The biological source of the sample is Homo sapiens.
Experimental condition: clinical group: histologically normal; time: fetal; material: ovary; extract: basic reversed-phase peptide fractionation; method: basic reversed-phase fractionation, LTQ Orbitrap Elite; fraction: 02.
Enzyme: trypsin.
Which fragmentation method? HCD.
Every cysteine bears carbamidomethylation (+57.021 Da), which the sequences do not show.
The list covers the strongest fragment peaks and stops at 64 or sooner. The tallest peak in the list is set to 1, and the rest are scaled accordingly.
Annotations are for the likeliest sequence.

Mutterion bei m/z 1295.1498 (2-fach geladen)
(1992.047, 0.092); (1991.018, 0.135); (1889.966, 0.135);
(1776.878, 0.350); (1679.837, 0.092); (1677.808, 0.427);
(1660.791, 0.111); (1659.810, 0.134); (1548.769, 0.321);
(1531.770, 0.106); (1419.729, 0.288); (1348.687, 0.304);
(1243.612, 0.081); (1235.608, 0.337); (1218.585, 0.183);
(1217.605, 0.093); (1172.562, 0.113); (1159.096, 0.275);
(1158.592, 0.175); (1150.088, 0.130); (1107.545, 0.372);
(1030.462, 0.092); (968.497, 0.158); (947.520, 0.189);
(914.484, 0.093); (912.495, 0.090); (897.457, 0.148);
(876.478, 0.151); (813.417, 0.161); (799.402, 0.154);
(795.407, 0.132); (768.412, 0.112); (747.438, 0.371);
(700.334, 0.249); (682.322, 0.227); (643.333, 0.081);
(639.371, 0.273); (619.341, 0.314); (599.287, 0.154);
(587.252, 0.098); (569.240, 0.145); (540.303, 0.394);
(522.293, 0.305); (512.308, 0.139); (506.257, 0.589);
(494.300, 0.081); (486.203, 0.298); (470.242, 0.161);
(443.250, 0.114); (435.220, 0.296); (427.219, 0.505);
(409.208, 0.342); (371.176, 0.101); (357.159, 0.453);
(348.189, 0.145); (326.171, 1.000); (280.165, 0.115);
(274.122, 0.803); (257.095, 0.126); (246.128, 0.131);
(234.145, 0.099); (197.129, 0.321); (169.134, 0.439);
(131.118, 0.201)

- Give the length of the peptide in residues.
  Its length is 23 residues.

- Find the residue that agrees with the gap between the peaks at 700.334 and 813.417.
  The difference is 113.083, which corresponds to leucine or isoleucine (L/I), residue mass 113.084.

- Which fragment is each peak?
  234.15 [y(2)]; 348.19 [y(3)]; 435.22 [y(4)]; 506.26 [y(5)]; 619.34 [y(6)]; 747.44 [y(7)]; 876.48 [y(8)]; 947.52 [y(9)]; 1107.55 [y(10)]; 1235.61 [y(11)]; 1348.69 [y(12)]; 1419.73 [y(13)]; 1548.77 [y(14)]; 1677.81 [y(15)]; 1776.88 [y(16)]; 1889.97 [y(17)]; 1991.02 [y(18)]; 1158.59 [y(21)++]; 274.12 [b(2)]; 371.18 [b(3)]; 470.24 [b(4)]; 599.29 [b(5)]; 700.33 [b(6)]; 813.42 [b(7)]; 912.50 [b(8)]; 1217.61 [y(11)-H2O]; 1218.59 [y(11)-NH3]; 1659.81 [y(15)-H2O]; 1660.79 [y(15)-NH3]; 1150.09 [y(21)-NH3++]; 682.32 [b(6)-H2O]; 795.41 [b(7)-H2O]; 246.13 [a(2)]; 169.13 [internal PV-CO]; 197.13 [internal PV]; 326.17 [internal PVE]; 357.16 [internal CPV]; 427.22 [internal PVET]; 443.25 [internal VETL]; 486.20 [internal CPVE]; 540.30 [internal PVETL]; 639.37 [internal PVETLV]; 1159.10 [y(21)++ isotope]

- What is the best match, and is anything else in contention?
  ICPVETLVEEAIQCAEKIASNSK
ID confidence: almost certain, 99%